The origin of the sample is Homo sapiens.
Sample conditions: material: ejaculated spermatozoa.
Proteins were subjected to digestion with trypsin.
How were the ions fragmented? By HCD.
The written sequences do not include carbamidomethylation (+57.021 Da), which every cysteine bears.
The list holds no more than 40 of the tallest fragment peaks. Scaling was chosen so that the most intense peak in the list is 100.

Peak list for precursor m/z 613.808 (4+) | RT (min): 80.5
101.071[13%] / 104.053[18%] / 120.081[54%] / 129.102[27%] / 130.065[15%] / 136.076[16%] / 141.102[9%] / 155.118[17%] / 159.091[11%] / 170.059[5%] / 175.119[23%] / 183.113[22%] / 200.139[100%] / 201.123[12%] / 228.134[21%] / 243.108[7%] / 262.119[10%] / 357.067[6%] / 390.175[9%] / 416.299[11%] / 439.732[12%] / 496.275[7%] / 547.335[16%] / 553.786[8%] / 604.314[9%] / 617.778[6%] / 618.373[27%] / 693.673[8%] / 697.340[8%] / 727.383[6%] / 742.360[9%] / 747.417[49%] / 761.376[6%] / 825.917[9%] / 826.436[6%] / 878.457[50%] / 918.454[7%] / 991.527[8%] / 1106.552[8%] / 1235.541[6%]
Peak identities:
200.139: a2+
120.081: immonium F
878.457: y7+
747.417: y6+
618.373: y5+
175.119: y1+
228.134: b2+
104.053: immonium M
547.335: y4+
101.071: immonium Q
439.732: y7++
416.299: y3+
159.091: immonium W
262.119: int. FN
742.360: y18+++
604.314: y10++
390.175: int. FNQ
991.527: y8+
553.786: y9++
1106.552: y9+
697.340: y12++
243.108: int. NQ
918.454: y15++
496.275: y8++
761.376: y13++
Candidate sequences:
  NLFNQWKQN(+0.98)ATDIMEAMLKR (prob. 0.90)
  NLFNQWKQ(+0.98)NATDIMEAMLKR (prob. 0.05)
Positional isomers that this scan does not fully resolve.
Formula: C107H170N30O32S2
Theoretical neutral mass: 2451.2039 Da
Explained intensity: 75%
Protein: A-kinase anchor protein 4 (AKAP4, Q5JQC9)
Position in protein: 410-429
Stretches of unproven order: N1-L2, F3-Q5, W6-K7, N9-A10, L18-K19